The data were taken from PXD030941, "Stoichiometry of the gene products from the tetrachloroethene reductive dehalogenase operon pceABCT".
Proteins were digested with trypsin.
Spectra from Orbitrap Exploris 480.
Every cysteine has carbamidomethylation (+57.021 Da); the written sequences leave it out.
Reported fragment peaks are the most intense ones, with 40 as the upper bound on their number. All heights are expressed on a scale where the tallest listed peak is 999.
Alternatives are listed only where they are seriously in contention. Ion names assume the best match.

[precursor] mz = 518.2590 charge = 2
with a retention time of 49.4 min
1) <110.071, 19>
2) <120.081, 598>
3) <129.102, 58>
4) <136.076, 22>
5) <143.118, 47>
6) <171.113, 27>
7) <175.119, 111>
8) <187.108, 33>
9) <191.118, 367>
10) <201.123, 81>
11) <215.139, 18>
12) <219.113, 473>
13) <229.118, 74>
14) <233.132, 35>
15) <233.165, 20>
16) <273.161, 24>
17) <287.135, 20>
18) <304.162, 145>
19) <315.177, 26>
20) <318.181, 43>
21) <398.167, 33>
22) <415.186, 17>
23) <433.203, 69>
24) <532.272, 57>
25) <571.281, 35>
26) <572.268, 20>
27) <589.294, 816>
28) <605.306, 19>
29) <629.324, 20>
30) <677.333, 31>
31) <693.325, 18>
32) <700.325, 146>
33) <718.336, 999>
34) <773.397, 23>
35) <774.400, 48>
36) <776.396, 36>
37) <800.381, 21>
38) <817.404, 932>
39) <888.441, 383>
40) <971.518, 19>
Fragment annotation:
- y1 +R, 175.119
- y2 +E, 304.162
- y3 +E, 433.203
- y4 +V, 532.272
- y5 +G, 589.294
- y6 +E, 718.336
- y7 +V, 817.404
- y8 +A, 888.441
- b2 +FA, 219.113
- b3 +V, 318.181
- y2-NH3, 287.135
- y5-H2O, 571.281
- y5-NH3, 572.268
- y6-H2O, 700.325
- y7-NH3, 800.381
- a2, 191.118
- AV-CO internal, 143.118
- AV internal, 171.113
- VE-CO internal, 201.123
- VE internal, 229.118
- Imm-F, 120.081
Interpretation: FAVEGVEER (prob. 99%)
Modified residues: none
Monoisotopic mass: 1034.5033 Da
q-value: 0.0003
Measured neutral mass: 1034.503 Da